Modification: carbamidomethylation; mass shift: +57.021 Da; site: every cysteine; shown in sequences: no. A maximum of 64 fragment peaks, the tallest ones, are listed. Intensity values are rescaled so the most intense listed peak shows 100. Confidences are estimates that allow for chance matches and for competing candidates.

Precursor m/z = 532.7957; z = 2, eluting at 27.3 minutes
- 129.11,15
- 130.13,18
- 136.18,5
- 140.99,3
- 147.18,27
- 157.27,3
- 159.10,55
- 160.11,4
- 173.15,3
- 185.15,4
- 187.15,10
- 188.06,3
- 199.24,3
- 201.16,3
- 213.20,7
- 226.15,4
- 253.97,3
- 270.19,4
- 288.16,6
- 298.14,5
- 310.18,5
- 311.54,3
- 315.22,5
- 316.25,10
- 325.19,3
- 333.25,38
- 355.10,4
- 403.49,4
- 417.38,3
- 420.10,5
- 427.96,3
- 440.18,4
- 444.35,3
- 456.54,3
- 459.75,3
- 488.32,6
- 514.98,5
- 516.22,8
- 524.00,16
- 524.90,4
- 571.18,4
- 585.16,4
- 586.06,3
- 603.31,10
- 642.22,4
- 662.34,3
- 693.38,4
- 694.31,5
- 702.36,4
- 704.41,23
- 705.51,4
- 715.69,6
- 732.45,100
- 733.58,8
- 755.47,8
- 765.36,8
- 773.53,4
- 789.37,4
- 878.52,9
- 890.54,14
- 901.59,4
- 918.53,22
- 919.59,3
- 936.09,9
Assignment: RVFLSEWK
Match confidence: 99%
Other candidates: none
Theoretical neutral mass: 1063.5815 Da | Precursor mass error: -4.3 ppm | Share of listed intensity explained: 63% | Cleavages seen: 4 of 7 | Source protein: Protein O-mannose kinase (POMK, Q9H5K3) | Protein positions: 94-101 | Order not fixed by the main ion series: R1-F3, L4-S5
Ion assignments:
y1+: 147.18
y2+: 333.25
y5+: 662.34
b5+: 603.31
b6+: 732.45
b7+: 918.53
y1-NH3+: 130.13
y2-H2O+: 315.22
y2-NH3+: 316.25
y3-H2O+: 444.35
b7-NH3+: 901.59
a6+: 704.41
a1+ or y1-H2O+: 129.11
y7-H2O+ or a7+: 890.54
parent-H2O++: 524.00
immonium W: 159.10
b6+ iso1: 733.58
b7+ iso1: 919.59

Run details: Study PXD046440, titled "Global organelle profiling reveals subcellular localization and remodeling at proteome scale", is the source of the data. Species listed for the study: Homo sapiens and Human coronavirus OC43. Conditions of this sample: strain: HEK293; material: cells. The digest was prepared with trypsin. Instrument: Orbitrap Fusion Lumos; fragmentation: HCD. MS2 resolution: low (0.5 m/z tolerance).